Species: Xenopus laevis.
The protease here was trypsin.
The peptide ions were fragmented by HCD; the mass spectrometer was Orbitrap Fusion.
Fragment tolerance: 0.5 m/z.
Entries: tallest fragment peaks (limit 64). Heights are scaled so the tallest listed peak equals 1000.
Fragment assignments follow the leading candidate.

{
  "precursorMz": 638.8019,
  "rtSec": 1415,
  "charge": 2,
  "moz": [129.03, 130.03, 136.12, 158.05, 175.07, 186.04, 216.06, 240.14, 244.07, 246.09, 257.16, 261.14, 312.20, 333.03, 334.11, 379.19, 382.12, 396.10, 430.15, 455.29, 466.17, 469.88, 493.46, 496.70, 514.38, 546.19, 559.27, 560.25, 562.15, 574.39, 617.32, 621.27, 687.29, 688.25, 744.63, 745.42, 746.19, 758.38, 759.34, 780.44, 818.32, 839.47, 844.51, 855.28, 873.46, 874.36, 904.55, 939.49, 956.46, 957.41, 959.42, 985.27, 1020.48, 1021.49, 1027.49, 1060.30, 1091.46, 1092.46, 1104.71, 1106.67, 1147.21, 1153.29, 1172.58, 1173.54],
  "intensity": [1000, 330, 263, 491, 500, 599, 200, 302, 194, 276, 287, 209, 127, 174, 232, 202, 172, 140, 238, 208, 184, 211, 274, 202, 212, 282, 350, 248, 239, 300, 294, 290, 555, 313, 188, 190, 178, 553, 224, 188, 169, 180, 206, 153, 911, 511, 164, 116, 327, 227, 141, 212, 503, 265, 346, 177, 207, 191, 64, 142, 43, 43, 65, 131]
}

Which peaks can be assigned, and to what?
a2 (158.05), y1 (175.07), b2 (186.04), b3-NH3 (240.14), y2 (246.09), b3 (257.16), y4 (430.15), y10 2+ (546.19), y5 (559.27), a6 (562.15), y6 (687.29), y6 13C (688.25), y7 (758.38), y7 13C (759.34), y8 (873.46), y8 13C (874.36), y9 (1020.48), y9 13C (1021.49), y10 (1091.46)

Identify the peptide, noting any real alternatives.
1. NAAM[+15.9949]DAQEALAR - 99%

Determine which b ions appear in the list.
b2 and b3.

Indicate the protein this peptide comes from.
Arginine/serine-rich coiled-coil protein 2 (rsrc2, Q7ZYR8), residues 147 to 158; the same sequence is also encoded elsewhere (other genes: 2).